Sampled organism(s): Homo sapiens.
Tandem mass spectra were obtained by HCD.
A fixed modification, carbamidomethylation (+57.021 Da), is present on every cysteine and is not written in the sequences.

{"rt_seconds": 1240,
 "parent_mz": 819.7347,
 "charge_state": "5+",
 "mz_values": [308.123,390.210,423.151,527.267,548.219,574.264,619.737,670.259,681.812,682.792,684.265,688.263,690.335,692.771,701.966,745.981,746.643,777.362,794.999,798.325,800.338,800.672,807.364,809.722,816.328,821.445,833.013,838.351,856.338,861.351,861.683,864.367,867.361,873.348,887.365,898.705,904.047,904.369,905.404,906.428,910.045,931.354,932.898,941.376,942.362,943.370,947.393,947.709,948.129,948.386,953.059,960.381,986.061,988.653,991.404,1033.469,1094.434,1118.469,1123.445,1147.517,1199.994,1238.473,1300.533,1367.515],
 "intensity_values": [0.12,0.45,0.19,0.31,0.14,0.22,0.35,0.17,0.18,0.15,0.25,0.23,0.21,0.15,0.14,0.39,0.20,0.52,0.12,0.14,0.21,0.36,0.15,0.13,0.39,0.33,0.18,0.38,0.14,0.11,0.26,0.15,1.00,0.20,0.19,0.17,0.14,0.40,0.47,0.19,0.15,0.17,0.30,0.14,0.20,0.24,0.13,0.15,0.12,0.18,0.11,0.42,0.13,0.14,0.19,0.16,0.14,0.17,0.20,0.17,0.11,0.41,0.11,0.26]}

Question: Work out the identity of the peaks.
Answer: y3+ +SQR = 390.210; y4+ +H = 527.267; y5+ +Y = 690.335; y6+ +S = 777.362; y8+ +QQ = 1033.469; y9+ +N = 1147.517; y9++ = 574.264; y11++ +SQ = 681.812; y14++ +DSY = 864.367; y15++ +H = 932.898; y18++ +DQQ = 1118.469; y18+++ = 745.981; y19++ +Y = 1199.994; y19+++ = 800.338; y20+++ +N = 838.351; y21++ +S = 1300.533; y21+++ = 867.361; y22+++ +Q = 910.045; y23+++ +E = 953.059; y24+++ +D = 991.404; b3+ +SGY = 308.123; b4+ +D = 423.151; b6+ +QH = 688.263; b7+ +Q = 816.328; b8+ +G = 873.348; b9+ +S = 960.381; b10+ +Y = 1123.445; b11+ +D = 1238.473; b11++ = 619.737; b12+ +E = 1367.515; b12++ = 684.265; b6-H2O+ = 670.259; b7-H2O+ = 798.325; b9-H2O+ = 942.362; y19+++ iso1 = 800.672

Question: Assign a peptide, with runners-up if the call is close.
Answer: SGYDQHQGSYDEQSNYDQQHDSYSQNQQSYHSQR (very high)